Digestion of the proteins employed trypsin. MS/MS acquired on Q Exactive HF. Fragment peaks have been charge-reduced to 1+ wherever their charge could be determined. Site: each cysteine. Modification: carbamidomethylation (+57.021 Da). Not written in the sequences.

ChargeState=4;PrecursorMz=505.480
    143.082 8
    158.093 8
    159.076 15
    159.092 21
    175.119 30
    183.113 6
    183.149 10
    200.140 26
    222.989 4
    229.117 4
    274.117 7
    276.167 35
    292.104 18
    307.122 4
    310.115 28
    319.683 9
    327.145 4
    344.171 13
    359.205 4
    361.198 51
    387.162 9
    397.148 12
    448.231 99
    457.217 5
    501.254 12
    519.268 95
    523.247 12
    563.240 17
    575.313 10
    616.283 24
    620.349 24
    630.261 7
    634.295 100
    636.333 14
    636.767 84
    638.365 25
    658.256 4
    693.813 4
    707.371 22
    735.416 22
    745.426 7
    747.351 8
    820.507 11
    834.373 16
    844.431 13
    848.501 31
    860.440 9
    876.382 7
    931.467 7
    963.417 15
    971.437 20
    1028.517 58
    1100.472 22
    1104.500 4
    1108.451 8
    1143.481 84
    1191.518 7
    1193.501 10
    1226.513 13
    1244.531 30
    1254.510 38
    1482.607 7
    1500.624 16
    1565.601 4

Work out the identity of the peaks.
175.119 -> y1 +R, 361.198 -> y2 +W, 448.231 -> y3 +S, 519.268 -> y4 +A, 634.295 -> y5 +D, 616.283 -> y15+++, 310.115 -> b3 +GDH, 397.148 -> b4 +S, 658.256 -> b6 +NF, 457.217 -> b8++ +VR, 1143.481 -> b10 +DD, 636.767 -> b11++ +E, 1500.624 -> b13 +LD, 158.093 -> y1-NH3, 344.171 -> y2-NH3, 501.254 -> y4-H2O, 292.104 -> b3-H2O, 563.240 -> b10-H2O++, 1254.510 -> b11-H2O, 630.261 -> a6, 159.076 -> internal-AS, 229.117 -> internal-LD, 274.117 -> internal-SW, 387.162 -> internal-RDD, 159.092 -> W immonium

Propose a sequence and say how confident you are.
{"GDHSNFVRDDELDASWR": "secure"}

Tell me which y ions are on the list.
y1, y2, y3, y4, y5 and y15.